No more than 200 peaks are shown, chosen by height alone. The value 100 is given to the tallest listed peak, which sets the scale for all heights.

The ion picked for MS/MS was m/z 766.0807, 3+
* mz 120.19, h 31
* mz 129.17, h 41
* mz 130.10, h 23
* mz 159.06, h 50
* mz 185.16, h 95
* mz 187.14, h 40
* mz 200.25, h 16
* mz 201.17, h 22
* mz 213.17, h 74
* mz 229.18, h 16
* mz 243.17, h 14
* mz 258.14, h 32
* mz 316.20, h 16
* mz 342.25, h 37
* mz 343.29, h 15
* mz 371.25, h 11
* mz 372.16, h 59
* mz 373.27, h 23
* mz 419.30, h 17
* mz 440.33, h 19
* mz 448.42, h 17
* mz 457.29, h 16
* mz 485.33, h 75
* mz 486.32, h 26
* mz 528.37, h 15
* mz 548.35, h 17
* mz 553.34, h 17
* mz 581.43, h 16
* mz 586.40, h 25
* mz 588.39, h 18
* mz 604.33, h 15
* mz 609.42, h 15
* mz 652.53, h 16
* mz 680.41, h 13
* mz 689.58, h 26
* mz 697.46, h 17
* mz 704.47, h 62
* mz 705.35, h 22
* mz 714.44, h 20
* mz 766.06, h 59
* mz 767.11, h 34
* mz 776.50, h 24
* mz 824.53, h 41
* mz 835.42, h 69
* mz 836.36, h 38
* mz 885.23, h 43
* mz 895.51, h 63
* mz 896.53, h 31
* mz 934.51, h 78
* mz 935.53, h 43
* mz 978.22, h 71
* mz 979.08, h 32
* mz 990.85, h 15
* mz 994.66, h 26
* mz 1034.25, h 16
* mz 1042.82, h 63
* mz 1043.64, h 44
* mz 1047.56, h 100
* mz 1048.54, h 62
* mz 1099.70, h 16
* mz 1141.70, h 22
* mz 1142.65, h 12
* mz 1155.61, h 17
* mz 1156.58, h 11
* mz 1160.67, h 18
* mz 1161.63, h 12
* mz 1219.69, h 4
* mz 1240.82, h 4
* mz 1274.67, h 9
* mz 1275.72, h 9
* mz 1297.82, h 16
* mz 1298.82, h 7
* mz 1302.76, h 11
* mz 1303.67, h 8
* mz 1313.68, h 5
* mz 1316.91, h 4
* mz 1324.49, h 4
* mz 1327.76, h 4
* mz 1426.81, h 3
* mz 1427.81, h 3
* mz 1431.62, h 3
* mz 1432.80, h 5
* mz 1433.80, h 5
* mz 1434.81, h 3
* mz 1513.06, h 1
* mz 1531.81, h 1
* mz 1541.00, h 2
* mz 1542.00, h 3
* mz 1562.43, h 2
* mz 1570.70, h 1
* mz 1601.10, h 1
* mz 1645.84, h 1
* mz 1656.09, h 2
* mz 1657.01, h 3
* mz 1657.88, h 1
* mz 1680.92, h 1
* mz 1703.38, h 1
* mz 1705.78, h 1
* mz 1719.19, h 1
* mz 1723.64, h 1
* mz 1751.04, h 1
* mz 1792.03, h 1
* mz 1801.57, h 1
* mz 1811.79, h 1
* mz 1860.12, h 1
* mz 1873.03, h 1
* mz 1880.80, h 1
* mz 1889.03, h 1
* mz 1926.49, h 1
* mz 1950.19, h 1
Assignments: 120.19: imm(F) | 129.17: y1-18 | 159.06: imm(W) | 185.16: a2 | 213.17: b2 | 342.25: b3 | 371.25: y3-17 | 448.42: y8^2+ | 457.29: y4-18 | 528.37: b4 | 586.40: y5-18 | 604.33: y5 | 824.53: y7 | 885.23: y16^2+ | 895.51: y8 | 896.53: y8 13C | 978.22: y17^2+ | 994.66: y9 | 1042.82: y18^2+ | 1141.70: y10 | 1142.65: y10 13C | 1155.61: b10 | 1156.58: b10 13C | 1240.82: y11 | 1297.82: y12 | 1298.82: y12 13C | 1302.76: b11 | 1303.67: b11 13C
Top candidate: VLEWIDDKGVFVAGYESLKK (confidence 99%)
Mods: none | Monoisotopic mass: 2295.2151 Da | Precursor mass error: +2.3 ppm | Bonds covered: 10 of 19 | Protein's organism: Homo sapiens | Neutral mass: 2295.220 Da | Residues the ladder does not order: V1-L2, I5-K8, G14-Y15, E16-K20

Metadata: Species of origin: Homo sapiens. enzyme=trypsin. The measurements used Orbitrap Fusion as the mass spectrometer and HCD for fragmentation. Low-resolution MS/MS; allow 0.5 m/z on fragment masses.